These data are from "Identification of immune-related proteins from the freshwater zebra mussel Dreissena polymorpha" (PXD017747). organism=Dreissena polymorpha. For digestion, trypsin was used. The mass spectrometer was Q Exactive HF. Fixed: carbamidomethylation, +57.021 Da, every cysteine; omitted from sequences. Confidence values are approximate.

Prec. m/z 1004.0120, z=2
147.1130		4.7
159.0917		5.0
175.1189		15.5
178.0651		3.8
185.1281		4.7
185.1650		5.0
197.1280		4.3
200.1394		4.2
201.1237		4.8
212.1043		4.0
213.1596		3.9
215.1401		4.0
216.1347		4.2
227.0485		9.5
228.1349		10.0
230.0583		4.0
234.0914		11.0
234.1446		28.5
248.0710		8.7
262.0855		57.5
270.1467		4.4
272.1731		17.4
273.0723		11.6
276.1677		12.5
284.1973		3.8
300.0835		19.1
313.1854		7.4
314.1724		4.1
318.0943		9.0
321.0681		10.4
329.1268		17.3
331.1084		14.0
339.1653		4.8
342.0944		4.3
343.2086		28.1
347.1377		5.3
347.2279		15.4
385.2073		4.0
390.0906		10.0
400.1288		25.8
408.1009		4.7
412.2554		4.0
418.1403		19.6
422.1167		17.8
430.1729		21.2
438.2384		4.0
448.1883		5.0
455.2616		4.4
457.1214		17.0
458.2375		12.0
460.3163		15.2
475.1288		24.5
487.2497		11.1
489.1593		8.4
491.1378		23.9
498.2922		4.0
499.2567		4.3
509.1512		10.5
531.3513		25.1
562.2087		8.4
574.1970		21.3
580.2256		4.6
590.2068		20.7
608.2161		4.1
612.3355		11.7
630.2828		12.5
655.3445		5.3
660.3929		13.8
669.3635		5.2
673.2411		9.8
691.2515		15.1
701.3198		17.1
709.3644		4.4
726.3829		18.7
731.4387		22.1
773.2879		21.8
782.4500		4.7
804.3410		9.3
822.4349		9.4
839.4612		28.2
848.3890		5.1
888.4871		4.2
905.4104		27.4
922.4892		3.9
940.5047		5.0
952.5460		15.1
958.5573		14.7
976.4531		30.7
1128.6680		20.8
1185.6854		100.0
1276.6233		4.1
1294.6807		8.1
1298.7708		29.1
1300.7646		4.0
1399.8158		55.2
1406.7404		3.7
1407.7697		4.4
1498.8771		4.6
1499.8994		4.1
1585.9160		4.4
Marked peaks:
147.1130  y1
234.1446  y2
347.2279  y3
460.3163  y4
531.3513  y5
660.3929  y6
731.4387  y7
958.5573  y9
1128.6680  y11
1185.6854  y12
1298.7708  y13
1399.8158  y14
1498.8771  y15
1585.9160  y16
262.0855  b2
422.1167  b3
509.1512  b4
608.2161  b5
216.1347  y2-H2O
491.1378  b4-H2O
590.2068  b5-H2O
691.2515  b6-H2O
804.3410  b7-H2O
234.0914  a2
580.2256  a5
185.1281  internal IA
197.1280  internal TI-H2O
200.1394  internal IN-CO
201.1237  internal VT
215.1401  internal TI
228.1349  internal IN
230.0583  internal CS-H2O
248.0710  internal CS
314.1724  internal IAE
321.0681  internal CC
329.1268  internal CSV-H2O
347.1377  internal CSV
385.2073  internal IAEA
390.0906  internal CCS-H2O
408.1009  internal CCS
412.2554  internal INIA
448.1883  internal CSVT
Candidate peptides:
1. TCCSVTIGGINIAEALISK (confidence 99%)
Elemental formula: C84H147N23O29S2; Calculated mass: 2006.0176 Da; Error: -4.1 ppm; Bond coverage: 15 of 18; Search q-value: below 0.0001; Source protein: Staphylococcal nuclease domain-containing protein 1 (DPMN_051193, A0A9D4CJC2); Organism: Dreissena polymorpha; Precursor neutral mass: 2006.009 Da; Residues whose order the peaks leave open: T1-C2, G9-I10, N11-I12